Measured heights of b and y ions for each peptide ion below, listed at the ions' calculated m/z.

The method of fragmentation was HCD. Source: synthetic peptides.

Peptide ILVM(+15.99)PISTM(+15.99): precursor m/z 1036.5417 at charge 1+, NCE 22
	mass_to_charge:326.244 | ab:2 | ann:b3
	mass_to_charge:354.133 | ab:2 | ann:y3
	mass_to_charge:473.279 | ab:14 | ann:b4
	mass_to_charge:564.270 | ab:100 | ann:y5
	mass_to_charge:570.332 | ab:4 | ann:b5
	mass_to_charge:683.416 | ab:39 | ann:b6
	mass_to_charge:711.305 | ab:23 | ann:y6
	mass_to_charge:770.448 | ab:12 | ann:b7
	mass_to_charge:810.374 | ab:9 | ann:y7
	mass_to_charge:871.496 | ab:13 | ann:b8

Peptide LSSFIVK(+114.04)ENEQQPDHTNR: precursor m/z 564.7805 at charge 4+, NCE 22
	mass_to_charge:201.123 | ab:33 | ann:b2
	mass_to_charge:288.155 | ab:2 | ann:b3
	mass_to_charge:289.162 | ab:2 | ann:y2
	mass_to_charge:370.178 | ab:8 | ann:y6(2+)
	mass_to_charge:390.210 | ab:3 | ann:y3
	mass_to_charge:434.207 | ab:2 | ann:y7(2+)
	mass_to_charge:435.224 | ab:9 | ann:b4
	mass_to_charge:498.236 | ab:7 | ann:y8(2+)
	mass_to_charge:527.268 | ab:6 | ann:y4
	mass_to_charge:537.249 | ab:29 | ann:y12(3+)
	mass_to_charge:548.308 | ab:7 | ann:b5
	mass_to_charge:562.758 | ab:11 | ann:y9(2+)
	mass_to_charge:570.271 | ab:51 | ann:y13(3+)
	mass_to_charge:607.966 | ab:47 | ann:y14(3+)
	mass_to_charge:619.779 | ab:22 | ann:y10(2+)
	mass_to_charge:642.295 | ab:2 | ann:y5
	mass_to_charge:647.376 | ab:4 | ann:b6
	mass_to_charge:656.989 | ab:23 | ann:y15(3+)
	mass_to_charge:684.300 | ab:32 | ann:y11(2+)
	mass_to_charge:686.000 | ab:100 | ann:y16(3+)
	mass_to_charge:715.010 | ab:81 | ann:y17(3+)
	mass_to_charge:739.348 | ab:13 | ann:y6
	mass_to_charge:805.369 | ab:32 | ann:y12(2+)
	mass_to_charge:854.904 | ab:27 | ann:y13(2+)
	mass_to_charge:867.407 | ab:2 | ann:y7
	mass_to_charge:911.446 | ab:14 | ann:y14(2+)

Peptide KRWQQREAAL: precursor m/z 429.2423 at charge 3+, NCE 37
	mass_to_charge:132.102 | ab:91 | ann:y1
	mass_to_charge:203.139 | ab:12 | ann:y2
	mass_to_charge:236.145 | ab:3 | ann:b3(2+)
	mass_to_charge:285.203 | ab:8 | ann:b2
	mass_to_charge:300.174 | ab:3 | ann:b4(2+)
	mass_to_charge:442.254 | ab:39 | ann:b6(2+)
	mass_to_charge:471.283 | ab:3 | ann:b3
	mass_to_charge:506.775 | ab:100 | ann:b7(2+)
	mass_to_charge:542.294 | ab:75 | ann:b8(2+)
	mass_to_charge:559.320 | ab:6 | ann:y5
	mass_to_charge:577.812 | ab:22 | ann:b9(2+)
	mass_to_charge:579.312 | ab:5 | ann:y9(2+)
	mass_to_charge:687.378 | ab:8 | ann:y6
	mass_to_charge:727.400 | ab:11 | ann:b5
	mass_to_charge:815.437 | ab:2 | ann:y7

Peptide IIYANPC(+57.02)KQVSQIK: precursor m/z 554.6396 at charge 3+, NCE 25
	mass_to_charge:147.113 | ab:2 | ann:y1
	mass_to_charge:227.175 | ab:16 | ann:b2
	mass_to_charge:260.197 | ab:1 | ann:y2
	mass_to_charge:390.239 | ab:3 | ann:b3
	mass_to_charge:461.276 | ab:1 | ann:b4
	mass_to_charge:475.287 | ab:5 | ann:y4
	mass_to_charge:574.356 | ab:3 | ann:y5
	mass_to_charge:601.322 | ab:100 | ann:y10(2+)
	mass_to_charge:636.840 | ab:16 | ann:y11(2+)
	mass_to_charge:637.832 | ab:4 | ann:b11(2+)
	mass_to_charge:702.414 | ab:2 | ann:y6
	mass_to_charge:718.372 | ab:50 | ann:y12(2+)
	mass_to_charge:774.914 | ab:7 | ann:y13(2+)
	mass_to_charge:1201.636 | ab:5 | ann:y10

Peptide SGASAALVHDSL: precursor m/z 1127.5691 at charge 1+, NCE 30
	mass_to_charge:374.167 | ab:10 | ann:b5
	mass_to_charge:445.204 | ab:29 | ann:b6
	mass_to_charge:471.220 | ab:100 | ann:y4
	mass_to_charge:558.288 | ab:34 | ann:b7
	mass_to_charge:570.288 | ab:32 | ann:y5
	mass_to_charge:657.357 | ab:17 | ann:b8
	mass_to_charge:683.372 | ab:12 | ann:y6
	mass_to_charge:754.409 | ab:10 | ann:y7
	mass_to_charge:794.416 | ab:19 | ann:b9
	mass_to_charge:825.446 | ab:3 | ann:y8
	mass_to_charge:909.442 | ab:27 | ann:b10
	mass_to_charge:996.474 | ab:11 | ann:b11

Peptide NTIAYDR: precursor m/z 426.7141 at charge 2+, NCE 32
	mass_to_charge:175.119 | ab:38 | ann:y1
	mass_to_charge:216.098 | ab:19 | ann:b2
	mass_to_charge:290.146 | ab:6 | ann:y2
	mass_to_charge:329.182 | ab:2 | ann:b3
	mass_to_charge:453.209 | ab:24 | ann:y3
	mass_to_charge:524.246 | ab:100 | ann:y4
	mass_to_charge:637.330 | ab:57 | ann:y5
	mass_to_charge:738.378 | ab:5 | ann:y6

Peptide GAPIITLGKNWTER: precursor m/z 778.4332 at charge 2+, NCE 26
	mass_to_charge:226.119 | ab:7 | ann:b3
	mass_to_charge:339.203 | ab:13 | ann:b4
	mass_to_charge:452.287 | ab:13 | ann:b5
	mass_to_charge:609.336 | ab:13 | ann:y10(2+)
	mass_to_charge:705.331 | ab:7 | ann:y5
	mass_to_charge:714.404 | ab:100 | ann:y12(2+)
	mass_to_charge:833.426 | ab:7 | ann:y6
	mass_to_charge:890.448 | ab:40 | ann:y7
	mass_to_charge:1003.532 | ab:20 | ann:y8
	mass_to_charge:1104.580 | ab:40 | ann:y9
	mass_to_charge:1217.664 | ab:20 | ann:y10

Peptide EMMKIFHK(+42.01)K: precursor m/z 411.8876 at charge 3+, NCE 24
	mass_to_charge:147.113 | ab:4 | ann:y1
	mass_to_charge:227.642 | ab:15 | ann:y3(2+)
	mass_to_charge:261.090 | ab:3 | ann:b2
	mass_to_charge:301.176 | ab:17 | ann:y4(2+)
	mass_to_charge:317.218 | ab:26 | ann:y2
	mass_to_charge:357.719 | ab:22 | ann:y5(2+)
	mass_to_charge:421.766 | ab:55 | ann:y6(2+)
	mass_to_charge:454.277 | ab:55 | ann:y3
	mass_to_charge:487.286 | ab:100 | ann:y7(2+)
	mass_to_charge:544.275 | ab:13 | ann:b8(2+)
	mass_to_charge:552.806 | ab:23 | ann:y8(2+)
	mass_to_charge:601.346 | ab:34 | ann:y4
	mass_to_charge:714.430 | ab:27 | ann:y5
	mass_to_charge:842.525 | ab:4 | ann:y6

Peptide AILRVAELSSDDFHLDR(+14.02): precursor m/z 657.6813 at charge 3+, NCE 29
	mass_to_charge:185.128 | ab:13 | ann:b2
	mass_to_charge:189.135 | ab:43 | ann:y1
	mass_to_charge:277.656 | ab:67 | ann:y4(2+)
	mass_to_charge:304.162 | ab:28 | ann:y2
	mass_to_charge:312.713 | ab:2 | ann:b6(2+)
	mass_to_charge:351.190 | ab:76 | ann:y5(2+)
	mass_to_charge:377.235 | ab:12 | ann:b7(2+)
	mass_to_charge:408.704 | ab:39 | ann:y6(2+)
	mass_to_charge:417.246 | ab:75 | ann:y3
	mass_to_charge:433.777 | ab:7 | ann:b8(2+)
	mass_to_charge:454.314 | ab:8 | ann:b4
	mass_to_charge:466.217 | ab:19 | ann:y7(2+)
	mass_to_charge:477.293 | ab:10 | ann:b9(2+)
	mass_to_charge:509.733 | ab:37 | ann:y8(2+)
	mass_to_charge:553.249 | ab:42 | ann:y9(2+)
	mass_to_charge:553.382 | ab:5 | ann:b5
	mass_to_charge:554.305 | ab:83 | ann:y4
	mass_to_charge:609.791 | ab:17 | ann:y10(2+)
	mass_to_charge:624.419 | ab:16 | ann:b6
	mass_to_charge:635.836 | ab:15 | ann:b12(2+)
	mass_to_charge:701.373 | ab:33 | ann:y5
	mass_to_charge:709.831 | ab:6 | ann:y12(2+)
	mass_to_charge:753.462 | ab:100 | ann:b7
	mass_to_charge:759.365 | ab:2 | ann:y13(2+)
	mass_to_charge:777.899 | ab:23 | ann:b14(2+)
	mass_to_charge:816.400 | ab:26 | ann:y6
	mass_to_charge:834.441 | ab:7 | ann:b15(2+)
	mass_to_charge:837.416 | ab:3 | ann:y14(2+)
	mass_to_charge:866.546 | ab:53 | ann:b8
	mass_to_charge:891.955 | ab:21 | ann:b16(2+)
	mass_to_charge:893.958 | ab:21 | ann:y15(2+)
	mass_to_charge:931.427 | ab:30 | ann:y7
	mass_to_charge:953.578 | ab:25 | ann:b9
	mass_to_charge:1018.459 | ab:37 | ann:y8
	mass_to_charge:1040.610 | ab:6 | ann:b10
	mass_to_charge:1105.491 | ab:31 | ann:y9
	mass_to_charge:1155.637 | ab:20 | ann:b11
	mass_to_charge:1218.575 | ab:3 | ann:y10
	mass_to_charge:1270.664 | ab:53 | ann:b12
	mass_to_charge:1417.732 | ab:22 | ann:b13

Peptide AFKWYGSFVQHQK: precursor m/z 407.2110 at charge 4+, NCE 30
	mass_to_charge:147.113 | ab:52 | ann:y1
	mass_to_charge:206.619 | ab:4 | ann:y3(2+)
	mass_to_charge:219.113 | ab:28 | ann:b2
	mass_to_charge:275.171 | ab:47 | ann:y2
	mass_to_charge:320.182 | ab:40 | ann:y5(2+)
	mass_to_charge:377.190 | ab:18 | ann:b6(2+)
	mass_to_charge:393.716 | ab:38 | ann:y6(2+)
	mass_to_charge:412.230 | ab:96 | ann:y3
	mass_to_charge:437.233 | ab:22 | ann:y7(2+)
	mass_to_charge:465.743 | ab:60 | ann:y8(2+)
	mass_to_charge:469.910 | ab:7 | ann:y11(3+)
	mass_to_charge:533.287 | ab:24 | ann:b4
	mass_to_charge:540.289 | ab:91 | ann:y4
	mass_to_charge:547.275 | ab:41 | ann:y9(2+)
	mass_to_charge:639.357 | ab:100 | ann:y5
	mass_to_charge:704.362 | ab:9 | ann:y11(2+)
	mass_to_charge:786.426 | ab:35 | ann:y6
	mass_to_charge:873.458 | ab:9 | ann:y7
	mass_to_charge:930.479 | ab:81 | ann:y8
	mass_to_charge:1093.542 | ab:28 | ann:y9

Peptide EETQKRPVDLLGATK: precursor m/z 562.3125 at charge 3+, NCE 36
	mass_to_charge:147.113 | ab:100 | ann:y1
	mass_to_charge:248.160 | ab:87 | ann:y2
	mass_to_charge:319.198 | ab:19 | ann:y3
	mass_to_charge:376.219 | ab:45 | ann:y4
	mass_to_charge:457.271 | ab:5 | ann:y9(2+)
	mass_to_charge:489.303 | ab:5 | ann:y5
	mass_to_charge:542.275 | ab:57 | ann:b9(2+)
	mass_to_charge:598.817 | ab:38 | ann:b10(2+)
	mass_to_charge:602.387 | ab:35 | ann:y6
	mass_to_charge:655.359 | ab:26 | ann:b11(2+)
	mass_to_charge:683.870 | ab:31 | ann:b12(2+)
	mass_to_charge:717.414 | ab:20 | ann:y7
	mass_to_charge:719.388 | ab:19 | ann:b13(2+)
	mass_to_charge:769.912 | ab:48 | ann:b14(2+)
	mass_to_charge:913.535 | ab:17 | ann:y9
	mass_to_charge:1083.543 | ab:7 | ann:b9

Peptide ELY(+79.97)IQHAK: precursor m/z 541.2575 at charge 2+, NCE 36
	mass_to_charge:147.113 | ab:30 | ann:y1
	mass_to_charge:218.150 | ab:59 | ann:y2
	mass_to_charge:243.134 | ab:11 | ann:b2
	mass_to_charge:298.679 | ab:2 | ann:y5(2+)
	mass_to_charge:355.209 | ab:100 | ann:y3
	mass_to_charge:420.194 | ab:28 | ann:y6(2+)
	mass_to_charge:476.736 | ab:10 | ann:y7(2+)
	mass_to_charge:483.267 | ab:40 | ann:y4
	mass_to_charge:486.164 | ab:7 | ann:b3
	mass_to_charge:596.352 | ab:60 | ann:y5
	mass_to_charge:839.381 | ab:75 | ann:y6
	mass_to_charge:864.365 | ab:2 | ann:b6
	mass_to_charge:935.402 | ab:2 | ann:b7
	mass_to_charge:952.465 | ab:6 | ann:y7

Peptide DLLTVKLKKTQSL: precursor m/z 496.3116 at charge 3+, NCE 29
	mass_to_charge:132.102 | ab:2 | ann:y1
	mass_to_charge:219.134 | ab:2 | ann:y2
	mass_to_charge:229.118 | ab:18 | ann:b2
	mass_to_charge:342.202 | ab:2 | ann:b3
	mass_to_charge:473.308 | ab:6 | ann:y8(2+)
	mass_to_charge:522.842 | ab:7 | ann:y9(2+)
	mass_to_charge:573.366 | ab:45 | ann:y10(2+)
	mass_to_charge:576.335 | ab:2 | ann:y5
	mass_to_charge:629.908 | ab:100 | ann:y11(2+)
	mass_to_charge:634.900 | ab:1 | ann:b11(2+)
	mass_to_charge:678.417 | ab:1 | ann:b12(2+)
	mass_to_charge:686.450 | ab:1 | ann:y12(2+)
	mass_to_charge:704.430 | ab:2 | ann:y6
	mass_to_charge:817.514 | ab:3 | ann:y7
	mass_to_charge:945.609 | ab:2 | ann:y8

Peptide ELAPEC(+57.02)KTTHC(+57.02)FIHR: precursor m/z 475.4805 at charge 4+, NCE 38
	mass_to_charge:175.119 | ab:95 | ann:y1
	mass_to_charge:243.134 | ab:13 | ann:b2
	mass_to_charge:312.178 | ab:51 | ann:y2
	mass_to_charge:366.684 | ab:17 | ann:y5(2+)
	mass_to_charge:425.262 | ab:33 | ann:y3
	mass_to_charge:435.214 | ab:29 | ann:y6(2+)
	mass_to_charge:453.885 | ab:4 | ann:y10(3+)
	mass_to_charge:485.737 | ab:8 | ann:y7(2+)
	mass_to_charge:529.250 | ab:41 | ann:y12(3+)
	mass_to_charge:529.915 | ab:20 | ann:b13(3+)
	mass_to_charge:536.261 | ab:13 | ann:y8(2+)
	mass_to_charge:572.330 | ab:57 | ann:y4
	mass_to_charge:600.309 | ab:28 | ann:y9(2+)
	mass_to_charge:680.324 | ab:37 | ann:y10(2+)
	mass_to_charge:732.361 | ab:100 | ann:y5
	mass_to_charge:744.845 | ab:26 | ann:y11(2+)
	mass_to_charge:793.372 | ab:8 | ann:y12(2+)
	mass_to_charge:869.420 | ab:30 | ann:y6
	mass_to_charge:970.468 | ab:26 | ann:y7
	mass_to_charge:1071.515 | ab:28 | ann:y8
	mass_to_charge:1199.610 | ab:5 | ann:y9